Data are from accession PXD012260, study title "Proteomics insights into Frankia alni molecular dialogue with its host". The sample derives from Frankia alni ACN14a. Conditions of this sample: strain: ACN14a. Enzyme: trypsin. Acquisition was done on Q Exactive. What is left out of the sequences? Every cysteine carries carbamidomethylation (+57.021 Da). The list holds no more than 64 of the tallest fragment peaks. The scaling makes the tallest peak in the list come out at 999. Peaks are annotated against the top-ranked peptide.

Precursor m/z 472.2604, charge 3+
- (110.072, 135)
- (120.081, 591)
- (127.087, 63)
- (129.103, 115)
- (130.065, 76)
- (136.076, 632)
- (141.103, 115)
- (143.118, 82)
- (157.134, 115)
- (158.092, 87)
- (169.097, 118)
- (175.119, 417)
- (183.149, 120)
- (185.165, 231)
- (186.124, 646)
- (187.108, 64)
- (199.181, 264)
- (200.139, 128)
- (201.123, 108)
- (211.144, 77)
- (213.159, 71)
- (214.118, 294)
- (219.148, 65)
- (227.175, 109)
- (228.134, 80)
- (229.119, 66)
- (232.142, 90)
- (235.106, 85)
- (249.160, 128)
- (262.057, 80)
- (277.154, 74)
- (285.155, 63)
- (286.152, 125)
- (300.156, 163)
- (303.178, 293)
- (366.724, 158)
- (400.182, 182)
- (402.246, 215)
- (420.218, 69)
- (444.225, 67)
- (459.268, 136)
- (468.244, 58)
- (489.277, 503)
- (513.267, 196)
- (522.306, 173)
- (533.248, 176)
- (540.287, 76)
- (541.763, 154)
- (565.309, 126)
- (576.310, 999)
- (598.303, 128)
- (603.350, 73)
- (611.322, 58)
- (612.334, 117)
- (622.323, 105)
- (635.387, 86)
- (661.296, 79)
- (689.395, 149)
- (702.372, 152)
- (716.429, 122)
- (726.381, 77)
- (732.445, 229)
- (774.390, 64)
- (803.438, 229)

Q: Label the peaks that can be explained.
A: {"175.119": "y1+", "232.142": "y2+", "303.178": "y3+", "402.246": "y4+", "489.277": "y5+", "576.310": "y6+", "689.395": "y7+", "803.438": "y8+", "214.118": "b2+", "285.155": "b3+", "400.182": "b4+", "513.267": "b5+", "612.334": "b6+", "726.381": "b7+", "158.092": "y1-NH3+", "286.152": "y3-NH3+", "186.124": "a2+", "169.097": "int SV-H2O", "185.165": "int LV-CO", "187.108": "int SV", "200.139": "int NI-CO", "201.123": "int IS", "213.159": "int LV", "228.134": "int NI", "229.119": "int DL", "300.156": "int ADL"}

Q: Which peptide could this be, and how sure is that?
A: NVADLVNISSVAGR
Posterior probability: 99%
Other candidates: none

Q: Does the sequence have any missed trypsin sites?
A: The peptide contains none.